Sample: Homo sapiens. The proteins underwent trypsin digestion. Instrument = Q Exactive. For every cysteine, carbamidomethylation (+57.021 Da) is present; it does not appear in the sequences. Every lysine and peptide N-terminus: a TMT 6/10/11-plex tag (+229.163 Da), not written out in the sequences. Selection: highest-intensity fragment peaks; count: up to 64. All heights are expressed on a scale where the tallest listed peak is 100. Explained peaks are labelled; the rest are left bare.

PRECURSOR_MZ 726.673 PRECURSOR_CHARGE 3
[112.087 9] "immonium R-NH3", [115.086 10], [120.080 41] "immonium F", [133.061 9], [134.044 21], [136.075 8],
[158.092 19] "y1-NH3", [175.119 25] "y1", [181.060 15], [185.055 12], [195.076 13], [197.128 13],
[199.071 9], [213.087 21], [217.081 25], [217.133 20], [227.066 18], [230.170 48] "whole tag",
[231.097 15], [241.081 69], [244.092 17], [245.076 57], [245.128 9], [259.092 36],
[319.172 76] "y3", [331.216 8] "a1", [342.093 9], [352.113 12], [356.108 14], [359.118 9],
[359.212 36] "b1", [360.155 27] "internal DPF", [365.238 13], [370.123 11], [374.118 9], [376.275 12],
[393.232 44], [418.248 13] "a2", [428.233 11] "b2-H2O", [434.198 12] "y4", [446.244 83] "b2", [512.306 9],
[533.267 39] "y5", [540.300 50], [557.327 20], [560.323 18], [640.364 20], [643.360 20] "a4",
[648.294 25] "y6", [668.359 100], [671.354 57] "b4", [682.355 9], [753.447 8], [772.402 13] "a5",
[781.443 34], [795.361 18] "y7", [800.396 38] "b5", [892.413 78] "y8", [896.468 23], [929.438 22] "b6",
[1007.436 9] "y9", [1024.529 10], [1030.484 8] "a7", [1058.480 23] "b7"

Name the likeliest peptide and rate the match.
ESPQEEEIDPFDVDSGR, 99%

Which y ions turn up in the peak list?
y1, y3, y4, y5, y6, y7, y8 and y9.

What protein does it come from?
18S rRNA aminocarboxypropyltransferase (TSR3, Q9UJK0), residues 227 to 243.

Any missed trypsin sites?
No.

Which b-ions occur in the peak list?
b1, b2, b4, b5, b6 and b7.